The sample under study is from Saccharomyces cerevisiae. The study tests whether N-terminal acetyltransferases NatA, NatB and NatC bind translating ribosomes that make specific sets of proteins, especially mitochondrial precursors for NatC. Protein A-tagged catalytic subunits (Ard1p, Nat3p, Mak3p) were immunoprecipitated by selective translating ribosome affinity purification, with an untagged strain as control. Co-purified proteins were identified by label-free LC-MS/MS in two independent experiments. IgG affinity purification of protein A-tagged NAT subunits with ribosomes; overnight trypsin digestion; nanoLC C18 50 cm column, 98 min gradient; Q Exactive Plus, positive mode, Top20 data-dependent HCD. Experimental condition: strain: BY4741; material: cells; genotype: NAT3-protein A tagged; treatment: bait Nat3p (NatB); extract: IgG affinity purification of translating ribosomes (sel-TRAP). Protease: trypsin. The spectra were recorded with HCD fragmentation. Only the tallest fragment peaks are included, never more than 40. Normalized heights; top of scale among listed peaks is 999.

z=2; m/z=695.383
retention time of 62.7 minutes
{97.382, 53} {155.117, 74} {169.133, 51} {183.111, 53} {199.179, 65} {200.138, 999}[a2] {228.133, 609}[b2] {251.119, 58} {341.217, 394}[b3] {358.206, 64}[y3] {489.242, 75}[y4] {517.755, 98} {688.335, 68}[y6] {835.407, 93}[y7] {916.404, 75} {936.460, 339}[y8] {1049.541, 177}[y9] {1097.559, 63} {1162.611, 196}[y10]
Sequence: NILLTFAQMNPK (0.99)
Calculated monoisotopic mass: 1388.7486 Da | Intensity explained: 84% | Cleavages seen: 7 of 11 | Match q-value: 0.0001 | Species: Saccharomyces cerevisiae | Stretches of unproven order: N1-I2, A7-Q8, N10-K12